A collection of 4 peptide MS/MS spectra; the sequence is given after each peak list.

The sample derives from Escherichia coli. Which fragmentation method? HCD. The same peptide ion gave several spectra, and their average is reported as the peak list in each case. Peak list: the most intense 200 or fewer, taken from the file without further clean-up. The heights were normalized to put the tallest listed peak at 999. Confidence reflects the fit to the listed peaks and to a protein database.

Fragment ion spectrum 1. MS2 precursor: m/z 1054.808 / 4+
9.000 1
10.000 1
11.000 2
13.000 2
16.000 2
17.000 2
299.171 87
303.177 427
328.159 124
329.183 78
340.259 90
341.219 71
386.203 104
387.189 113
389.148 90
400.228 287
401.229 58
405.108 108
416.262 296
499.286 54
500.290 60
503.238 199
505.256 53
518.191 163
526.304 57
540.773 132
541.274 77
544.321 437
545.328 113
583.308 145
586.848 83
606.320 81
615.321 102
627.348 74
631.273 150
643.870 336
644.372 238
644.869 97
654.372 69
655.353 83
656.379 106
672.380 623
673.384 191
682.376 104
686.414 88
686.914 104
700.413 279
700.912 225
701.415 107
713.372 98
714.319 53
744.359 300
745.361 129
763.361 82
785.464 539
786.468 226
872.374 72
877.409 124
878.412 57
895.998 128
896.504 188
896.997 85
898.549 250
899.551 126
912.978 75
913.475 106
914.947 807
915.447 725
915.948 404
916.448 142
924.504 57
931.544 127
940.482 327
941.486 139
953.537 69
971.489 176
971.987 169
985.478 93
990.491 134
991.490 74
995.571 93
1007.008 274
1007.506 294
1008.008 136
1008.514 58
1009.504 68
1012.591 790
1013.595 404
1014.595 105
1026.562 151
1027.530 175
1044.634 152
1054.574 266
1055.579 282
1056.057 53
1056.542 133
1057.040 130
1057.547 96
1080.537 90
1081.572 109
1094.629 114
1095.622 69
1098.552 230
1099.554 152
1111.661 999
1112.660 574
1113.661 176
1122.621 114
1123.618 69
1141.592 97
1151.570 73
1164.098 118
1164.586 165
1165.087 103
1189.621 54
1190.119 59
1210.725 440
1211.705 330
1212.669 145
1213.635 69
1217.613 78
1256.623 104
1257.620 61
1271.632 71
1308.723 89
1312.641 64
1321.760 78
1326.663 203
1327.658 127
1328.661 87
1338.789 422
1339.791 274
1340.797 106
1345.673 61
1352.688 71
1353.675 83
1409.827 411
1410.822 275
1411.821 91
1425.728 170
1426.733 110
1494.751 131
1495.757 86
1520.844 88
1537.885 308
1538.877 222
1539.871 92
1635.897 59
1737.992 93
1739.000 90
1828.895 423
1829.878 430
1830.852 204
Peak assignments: y_2 = 303.177 | y_3 = 400.228 | y_5 = 656.379 | y_8 = 1026.562 | y_9 = 1141.592 | y_10 = 1256.623 | y_15 = 1828.895 | y_15++ = 914.947 | y_16++ = 971.489 | y_17++ = 1007.008 | y_18++ = 1056.542 | y_20++ = 1164.098 | y_21++ = 1213.635 | y_23++ = 1352.688 | b_8 = 931.544 | b_9 = 1044.634 | b_10++ = 586.848 | b_11++ = 643.870 | b_12++ = 700.413 | b_15++ = 895.998 | int. QVA = 299.171 | int. LLI = 340.259 | int. NLL = 341.219 | int. SQVA = 386.203 | y_3 isotope = 401.229 | b_11++ isotope = 644.372 | b_11++ 2nd isotope = 644.869 | b_12++ isotope = 700.912 | b_12++ 2nd isotope = 701.415 | b_15++ isotope = 896.504 | b_15++ 2nd isotope = 896.997 | y_15++ isotope = 915.447 | y_15++ 2nd isotope = 915.948 | y_15++ 3rd isotope = 916.448 | y_16++ isotope = 971.987 | y_17++ isotope = 1007.506 | y_17++ 2nd isotope = 1008.008 | y_17++ 3rd isotope = 1008.514 | y_18++ isotope = 1057.040 | y_18++ 2nd isotope = 1057.547 | y_20++ isotope = 1164.586 | y_20++ 2nd isotope = 1165.087 | y_10 isotope = 1257.620 | y_15 isotope = 1829.878 | y_15 2nd isotope = 1830.852
Rank 1: PM[Oxidation]LPLHLLIQNLLYDVSQVAIPFDNVDDEQIQKPQR
Confidence in the match: secure, 99%
Modifications: oxidation on M2 | Share of listed intensity explained: 34%

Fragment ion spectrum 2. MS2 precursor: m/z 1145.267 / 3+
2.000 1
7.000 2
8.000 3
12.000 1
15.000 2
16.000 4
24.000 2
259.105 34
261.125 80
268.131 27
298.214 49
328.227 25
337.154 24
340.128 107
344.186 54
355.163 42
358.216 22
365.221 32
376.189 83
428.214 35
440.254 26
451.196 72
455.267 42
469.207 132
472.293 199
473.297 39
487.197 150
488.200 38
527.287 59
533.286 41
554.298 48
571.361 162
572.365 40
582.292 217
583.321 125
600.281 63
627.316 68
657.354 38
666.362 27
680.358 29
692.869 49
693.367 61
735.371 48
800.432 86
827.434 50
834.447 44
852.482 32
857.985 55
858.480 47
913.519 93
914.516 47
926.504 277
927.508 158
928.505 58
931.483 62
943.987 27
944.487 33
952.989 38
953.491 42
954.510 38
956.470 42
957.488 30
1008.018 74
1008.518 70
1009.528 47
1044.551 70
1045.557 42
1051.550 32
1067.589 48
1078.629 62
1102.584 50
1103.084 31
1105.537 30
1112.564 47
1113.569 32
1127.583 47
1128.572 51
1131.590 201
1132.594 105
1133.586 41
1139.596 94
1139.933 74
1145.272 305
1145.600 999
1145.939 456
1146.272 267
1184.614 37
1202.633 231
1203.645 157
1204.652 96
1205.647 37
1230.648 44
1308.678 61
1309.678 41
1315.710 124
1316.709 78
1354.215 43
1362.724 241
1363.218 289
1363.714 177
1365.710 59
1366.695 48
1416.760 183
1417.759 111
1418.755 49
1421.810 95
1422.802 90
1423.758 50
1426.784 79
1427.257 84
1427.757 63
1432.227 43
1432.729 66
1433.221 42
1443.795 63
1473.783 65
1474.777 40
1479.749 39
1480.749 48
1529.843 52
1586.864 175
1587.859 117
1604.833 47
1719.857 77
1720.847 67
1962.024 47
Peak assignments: y_4 = 472.293 | y_5 = 571.361 | y_7 = 800.432 | y_8 = 913.519 | y_9 = 1044.551 | y_10 = 1131.590 | y_11 = 1202.633 | y_12 = 1315.710 | y_13 = 1416.760 | y_14 = 1529.843 | y_15 = 1586.864 | y_16++ = 857.985 | y_21++ = 1102.584 | y_25++ = 1362.724 | b_3 = 268.131 | b_4 = 355.163 | b_5 = 469.207 | b_6 = 582.292 | b_9 = 954.510 | b_10 = 1067.589 | b_11 = 1230.648 | b_12++ = 666.362 | b_14 = 1473.783 | b_15 = 1604.833 | b_16 = 1719.857 | b_18++ = 952.989 | b_27++ = 1432.227 | y_3-NH3 = 358.216 | y_4-NH3 = 455.267 | y_11-H2O = 1184.614 | y_19-NH3++ = 1008.018 | y_25-NH3++ = 1354.215 | b_4-H2O = 337.154 | b_5-H2O = 451.196 | b_7-NH3 = 693.367 | b_12-H2O++ = 657.354 | b_13-H2O++ = 692.869 | b_18-H2O++ = 943.987 | b_20-NH3++ = 1051.550 | b_25-H2O++ = 1308.678 | b_26-H2O++ = 1365.710 | a_6 = 554.298 | a_9 = 926.504 | parent-NH3+++ = 1139.596 | parent+++ = 1145.272 | int. GSN = 259.105 | int. LTL = 328.227 | y_4 isotope = 473.297 | y_5 isotope = 572.365 | y_16++ isotope = 858.480 | y_8 isotope = 914.516 | a_9 isotope = 927.508 | a_9 2nd isotope = 928.505 | b_18-H2O++ isotope = 944.487 | b_18++ isotope = 953.491 | y_19-NH3++ isotope = 1008.518 | y_9 isotope = 1045.557 | y_21++ isotope = 1103.084 | y_10 isotope = 1132.594 | y_10 2nd isotope = 1133.586 | parent-NH3+++ isotope = 1139.933 | parent+++ isotope = 1145.600 | parent+++ 2nd isotope = 1145.939 | parent+++ 3rd isotope = 1146.272 | y_11 isotope = 1203.645 | y_11 2nd isotope = 1204.652 | y_11 3rd isotope = 1205.647 | y_12 isotope = 1316.709 | y_25++ isotope = 1363.218 | y_25++ 2nd isotope = 1363.714 | y_13 isotope = 1417.759 | y_13 2nd isotope = 1418.755 | b_27++ isotope = 1432.729 | b_27++ 2nd isotope = 1433.221 | b_14 isotope = 1474.777 | y_15 isotope = 1587.859 | b_16 isotope = 1720.847
Rank 1: Q[Gln->pyro-Glu]VGSNIKPFLYTAAMDKGLTLASMLNDVPISR
Confidence in the match: secure, 99%
Modifications: cyclisation to pyroglutamate on Q1 | Share of listed intensity explained: 77%

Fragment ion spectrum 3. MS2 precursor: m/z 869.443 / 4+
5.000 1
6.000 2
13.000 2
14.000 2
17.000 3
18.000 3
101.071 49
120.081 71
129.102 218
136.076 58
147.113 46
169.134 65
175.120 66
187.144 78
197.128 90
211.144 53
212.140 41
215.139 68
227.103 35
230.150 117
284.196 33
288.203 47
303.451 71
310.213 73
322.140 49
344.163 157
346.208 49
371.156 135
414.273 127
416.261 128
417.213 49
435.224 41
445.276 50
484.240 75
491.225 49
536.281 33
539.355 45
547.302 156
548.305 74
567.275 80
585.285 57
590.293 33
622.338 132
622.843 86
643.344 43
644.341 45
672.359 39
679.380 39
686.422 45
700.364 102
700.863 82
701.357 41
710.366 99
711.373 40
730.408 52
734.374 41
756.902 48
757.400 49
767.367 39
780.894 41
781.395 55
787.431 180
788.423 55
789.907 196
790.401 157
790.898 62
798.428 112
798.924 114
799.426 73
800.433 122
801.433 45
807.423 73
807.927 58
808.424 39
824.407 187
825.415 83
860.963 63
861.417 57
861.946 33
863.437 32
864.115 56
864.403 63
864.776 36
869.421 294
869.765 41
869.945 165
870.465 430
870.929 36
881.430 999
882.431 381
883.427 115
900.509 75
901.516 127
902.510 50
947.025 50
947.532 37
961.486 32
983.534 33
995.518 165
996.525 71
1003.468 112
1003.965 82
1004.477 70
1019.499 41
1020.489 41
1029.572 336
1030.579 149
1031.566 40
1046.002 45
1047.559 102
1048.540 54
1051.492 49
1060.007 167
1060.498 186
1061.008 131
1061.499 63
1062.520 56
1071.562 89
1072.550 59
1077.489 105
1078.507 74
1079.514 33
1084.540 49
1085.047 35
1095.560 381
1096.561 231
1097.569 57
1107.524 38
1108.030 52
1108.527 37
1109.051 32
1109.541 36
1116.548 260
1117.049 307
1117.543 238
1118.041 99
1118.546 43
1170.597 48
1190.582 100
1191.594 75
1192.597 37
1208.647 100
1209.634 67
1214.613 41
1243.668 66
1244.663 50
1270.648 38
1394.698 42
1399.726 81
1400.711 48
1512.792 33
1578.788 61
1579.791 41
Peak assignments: y_1 = 147.113 | y_3 = 346.208 | y_4 = 445.276 | y_7 = 730.408 | y_8 = 787.431 | y_9 = 900.509 | y_10 = 1047.559 | y_12 = 1243.668 | y_12++ = 622.338 | b_19++ = 1003.468 | b_20++ = 1060.007 | b_21++ = 1116.548 | b_23++ = 1214.613 | y_1-H2O = 129.102 | b_20-NH3++ = 1051.492 | a_1 = 101.071 | int. IPV = 310.213 | int. PVM[Oxidation] = 344.163 | int. VM[Oxidation]LG = 417.213 | imm F = 120.081 | y_12++ isotope = 622.843 | y_8 isotope = 788.423 | b_19++ isotope = 1003.965 | b_19++ 2nd isotope = 1004.477 | b_20++ isotope = 1060.498 | b_20++ 2nd isotope = 1061.008 | b_20++ 3rd isotope = 1061.499 | b_21++ isotope = 1117.049 | b_21++ 2nd isotope = 1117.543 | b_21++ 3rd isotope = 1118.041 | y_12 isotope = 1244.663
Rank 1: QFREQM[Oxidation]SAAGFTLAGADHAIIPVM[Oxidation]LGDAVVAQK
Confidence in the match: probable, 90%
Modifications: oxidation on M6 and oxidation on M24 | Share of listed intensity explained: 25%

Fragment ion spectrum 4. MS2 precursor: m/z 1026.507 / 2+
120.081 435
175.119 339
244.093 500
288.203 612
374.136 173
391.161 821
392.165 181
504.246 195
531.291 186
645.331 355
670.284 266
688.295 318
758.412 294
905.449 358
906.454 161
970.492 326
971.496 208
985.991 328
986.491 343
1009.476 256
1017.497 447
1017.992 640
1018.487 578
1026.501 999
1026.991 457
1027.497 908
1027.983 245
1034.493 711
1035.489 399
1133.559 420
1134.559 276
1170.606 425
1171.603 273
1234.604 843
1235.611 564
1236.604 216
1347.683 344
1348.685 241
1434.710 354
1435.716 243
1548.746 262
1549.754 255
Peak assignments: y_1 = 175.119 | y_2 = 288.203 | y_4 = 531.291 | y_5 = 645.331 | y_6 = 758.412 | y_7 = 905.449 | y_8 = 1034.493 | y_9 = 1133.559 | y_10 = 1234.604 | y_11 = 1347.683 | y_12 = 1434.710 | y_13 = 1548.746 | b_2 = 244.093 | b_3 = 391.161 | b_4 = 504.246 | y_8-CH4SO = 970.492 | y_10-CH4SO = 1170.606 | b_3-NH3 = 374.136 | b_6-NH3 = 688.295 | parent-H2O++ = 1017.497 | parent-NH3++ = 1017.992 | parent++ = 1026.501 | imm F = 120.081 | b_3 isotope = 392.165 | y_7 isotope = 906.454 | y_8-CH4SO isotope = 971.496 | parent-NH3++ isotope = 1018.487 | parent++ isotope = 1026.991 | parent++ 2nd isotope = 1027.497 | parent++ 3rd isotope = 1027.983 | y_8 isotope = 1035.489 | y_9 isotope = 1134.559 | y_10-CH4SO isotope = 1171.603 | y_10 isotope = 1235.611 | y_10 2nd isotope = 1236.604 | y_11 isotope = 1348.685 | y_12 isotope = 1435.716 | y_13 isotope = 1549.754
Rank 1: QDFLNSLTVEM[Oxidation]LNQDLR
Confidence in the match: secure, 99%
Modifications: oxidation on M11 | Share of listed intensity explained: 93%